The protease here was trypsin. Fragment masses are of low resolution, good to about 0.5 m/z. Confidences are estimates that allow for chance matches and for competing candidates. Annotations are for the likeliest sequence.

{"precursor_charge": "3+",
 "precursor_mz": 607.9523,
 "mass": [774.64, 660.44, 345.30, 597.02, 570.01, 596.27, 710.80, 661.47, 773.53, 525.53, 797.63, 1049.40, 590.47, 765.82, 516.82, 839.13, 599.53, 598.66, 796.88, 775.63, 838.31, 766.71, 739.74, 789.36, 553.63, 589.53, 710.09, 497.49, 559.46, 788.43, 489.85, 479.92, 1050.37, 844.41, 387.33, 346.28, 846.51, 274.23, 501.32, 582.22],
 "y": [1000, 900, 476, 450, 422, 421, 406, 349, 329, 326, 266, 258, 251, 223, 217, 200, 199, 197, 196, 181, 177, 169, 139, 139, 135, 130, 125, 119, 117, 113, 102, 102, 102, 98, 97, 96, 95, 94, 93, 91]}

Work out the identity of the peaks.
497.49 → y4
660.44 → y5
773.53 → y6
387.33 → y6^2+
844.41 → y7
479.92 → y8^2+
553.63 → y9^2+
739.74 → y12^2+
796.88 → y13^2+
570.01 → y14^3+
345.30 → b3
489.85 → b8^2+
1049.40 → b9
525.53 → b9^2+
582.22 → b10^2+
838.31 → b14^2+
559.46 → b14^3+
661.47 → y5 iso1
1050.37 → b9 iso1

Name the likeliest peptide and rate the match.
DNDDKEFNALYNHVK (0.99)